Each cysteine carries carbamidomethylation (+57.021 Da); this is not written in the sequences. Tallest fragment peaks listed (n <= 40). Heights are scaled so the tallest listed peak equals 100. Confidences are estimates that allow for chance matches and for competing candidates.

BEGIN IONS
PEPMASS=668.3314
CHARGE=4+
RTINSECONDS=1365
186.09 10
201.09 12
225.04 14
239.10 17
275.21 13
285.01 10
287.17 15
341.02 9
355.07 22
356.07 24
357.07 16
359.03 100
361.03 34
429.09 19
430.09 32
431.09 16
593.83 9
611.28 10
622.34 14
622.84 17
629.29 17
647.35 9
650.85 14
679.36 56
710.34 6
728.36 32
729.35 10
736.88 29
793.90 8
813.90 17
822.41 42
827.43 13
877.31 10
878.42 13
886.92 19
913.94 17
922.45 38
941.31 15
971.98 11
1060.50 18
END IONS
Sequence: ASGVEGQVVAEGNDGGGGAGRPSLGSEKK
How sure: 0.90
Mods: none
Share of listed intensity explained: 52%
Cleavages seen: 12 of 28
Source protein: Coiled-coil domain-containing protein 80 (CCDC80, Q76M96)
Neutral mass: 2669.296 Da
Order not fixed by the main ion series: A1-Q7, G18-E27
What each peak is: 186.09 = internal GQ, 201.09 = internal AE, 275.21 = y2+, 593.83 = y12++, 611.28 = b7-H2O+, 622.34 = y13++, 622.84 = y13++ iso1, 629.29 = b7+, 650.85 = y14++, 679.36 = y15++, 710.34 = b8-H2O+, 728.36 = b8+, 736.88 = y16++, 793.90 = y17++, 813.90 = y18-NH3++, 822.41 = y18++, 827.43 = b9+, 878.42 = y19-NH3++, 886.92 = y19++, 913.94 = y20-NH3++, 922.45 = y20++, 971.98 = y21++

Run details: Origin (species): Homo sapiens. Experimental condition: material: aortic valve leaflet; extract: 4 M guanidine hydrochloride extract (core matrisome), deglycosylated. Cleaved with trypsin. Precursors were fragmented using HCD; instrument: Q Exactive HF.